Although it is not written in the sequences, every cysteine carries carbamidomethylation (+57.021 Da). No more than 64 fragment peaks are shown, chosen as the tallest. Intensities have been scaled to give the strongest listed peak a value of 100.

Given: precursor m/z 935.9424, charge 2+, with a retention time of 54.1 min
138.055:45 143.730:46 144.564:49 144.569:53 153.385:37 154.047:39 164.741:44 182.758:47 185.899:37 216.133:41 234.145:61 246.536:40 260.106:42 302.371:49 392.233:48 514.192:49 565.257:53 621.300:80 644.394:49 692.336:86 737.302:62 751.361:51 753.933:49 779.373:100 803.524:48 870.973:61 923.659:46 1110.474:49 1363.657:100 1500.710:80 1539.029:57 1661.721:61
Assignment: LPCHGGDLELSAMQQSK (confident)
Calculated monoisotopic mass: 1869.8713 Da
Share of listed intensity explained: 38%
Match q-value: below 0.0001
Observed mass: 1869.870 Da
Residues whose order the peaks leave open: L1-C3, G6-D7, L8-L10, M13-Q15, S16-K17
Interpreted peaks: [(234.145, "y2"), (621.300, "y5"), (692.336, "y6"), (779.373, "y7"), (1363.657, "y13"), (1500.710, "y14"), (565.257, "b5"), (737.302, "b7"), (216.133, "y2-H2O")]

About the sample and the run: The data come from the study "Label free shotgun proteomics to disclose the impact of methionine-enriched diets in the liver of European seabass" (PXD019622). Sample organism: Dicentrarchus labrax. Sample conditions: material: liver; time: 85 days of feeding. The digest was prepared with trypsin. Instrument: Q Exactive.